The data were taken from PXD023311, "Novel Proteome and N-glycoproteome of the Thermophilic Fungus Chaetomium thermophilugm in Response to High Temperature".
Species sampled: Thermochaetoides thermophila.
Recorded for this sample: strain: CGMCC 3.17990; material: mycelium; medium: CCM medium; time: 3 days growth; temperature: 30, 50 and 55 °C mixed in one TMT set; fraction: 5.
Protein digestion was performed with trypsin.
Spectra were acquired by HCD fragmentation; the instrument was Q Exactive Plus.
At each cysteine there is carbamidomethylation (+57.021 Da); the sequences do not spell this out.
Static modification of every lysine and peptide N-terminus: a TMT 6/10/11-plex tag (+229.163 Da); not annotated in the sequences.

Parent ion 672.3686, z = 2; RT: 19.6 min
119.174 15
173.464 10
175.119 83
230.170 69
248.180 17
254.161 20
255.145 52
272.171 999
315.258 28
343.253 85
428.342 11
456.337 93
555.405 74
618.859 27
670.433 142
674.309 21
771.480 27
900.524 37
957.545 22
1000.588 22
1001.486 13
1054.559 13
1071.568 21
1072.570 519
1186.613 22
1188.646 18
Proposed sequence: LLVDTEGDPR (0.99)
Mods: only the fixed ones | Chemical formula: C55[13C]4H99N14[15N]O20 | Calculated monoisotopic mass: 1342.7295 Da | Precursor error: -5.1 ppm | Backbone bonds with an ion: 9 of 9 | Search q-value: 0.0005 | Source protein: Uncharacterized protein (CTHT_0007790, G0RYT1) | Location: 81-90 | Taxon: Chaetomium thermophilum | Order taken from the database: none
What each peak is: y(1) = 175.119 | tag ion = 230.170 | y(2)-18 = 254.161 | y(2)-17 = 255.145 | y(2) = 272.171 | a(1) = 315.258 | b(1) = 343.253 | a(2) = 428.342 | b(2) = 456.337 | b(3) = 555.405 | b(4) = 670.433 | y(6) = 674.309 | b(5) = 771.480 | b(6) = 900.524 | b(7) = 957.545 | y(9) = 1001.486 | b(8)-18 = 1054.559 | b(8) = 1072.570